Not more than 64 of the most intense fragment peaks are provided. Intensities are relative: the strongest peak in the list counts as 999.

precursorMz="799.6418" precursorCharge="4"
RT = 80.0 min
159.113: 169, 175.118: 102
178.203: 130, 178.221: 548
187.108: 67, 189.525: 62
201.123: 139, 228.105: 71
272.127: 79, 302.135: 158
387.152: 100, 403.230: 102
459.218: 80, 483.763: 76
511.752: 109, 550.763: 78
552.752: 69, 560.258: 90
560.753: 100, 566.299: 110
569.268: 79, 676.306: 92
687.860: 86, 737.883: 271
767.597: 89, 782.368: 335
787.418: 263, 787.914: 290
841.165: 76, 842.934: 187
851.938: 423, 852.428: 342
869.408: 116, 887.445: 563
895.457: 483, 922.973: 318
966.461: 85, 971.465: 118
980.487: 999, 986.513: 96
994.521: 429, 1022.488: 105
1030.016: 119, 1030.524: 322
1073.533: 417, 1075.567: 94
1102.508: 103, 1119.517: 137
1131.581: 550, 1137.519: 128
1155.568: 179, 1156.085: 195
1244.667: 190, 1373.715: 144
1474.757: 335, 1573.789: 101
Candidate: LSK[GG]ENNSYSVDAAEVTELHVISYEVER (99%)
Modified residues: a diglycine remnant of ubiquitin on K3
Elemental formula: C137H215N37O51
Share of listed intensity explained: 72%
Bonds covered: 17 of 26
Protein: E3 ubiquitin-protein ligase RNF213 (RNF213, Q63HN8)
Position in protein: 4901-4927
Neutral mass: 3194.538 Da
Fragment ions:
m/z 159.113: internal SV-CO
m/z 175.118: y1+
m/z 187.108: internal SV
m/z 201.123: b2+
m/z 302.135: internal SVD
m/z 387.152: internal DAAE
m/z 403.230: y3+
m/z 459.218: internal SK[GG]E
m/z 560.258: b9-H2O++
m/z 560.753: b9-NH3++
m/z 566.299: y9++
m/z 569.268: b9++
m/z 676.306: b11++
m/z 737.883: y12++
m/z 782.368: y6+
m/z 787.418: y13++
m/z 787.914: y13++ 13C
m/z 842.934: y14-H2O++
m/z 851.938: y14++
m/z 869.408: b7-H2O+
m/z 887.445: y15++
m/z 895.457: y7+
m/z 922.973: y16++
m/z 980.487: y17++
m/z 994.521: y8+
m/z 1030.016: y18++
m/z 1073.533: y19++
m/z 1119.517: b9-H2O+
m/z 1131.581: y9+
m/z 1137.519: b9+
m/z 1244.667: y10+
m/z 1373.715: y11+
m/z 1474.757: y12+

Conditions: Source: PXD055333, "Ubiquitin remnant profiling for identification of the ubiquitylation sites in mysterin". Organism of origin: Homo sapiens. Recorded for this sample: strain: HEK293T; material: cells; genotype: mysterin wild type overexpression; extract: K-ε-GG ubiquitin remnant peptide enrichment. Proteins were subjected to digestion with trypsin. Tandem mass spectra were obtained on Orbitrap Fusion Lumos by means of HCD fragmentation.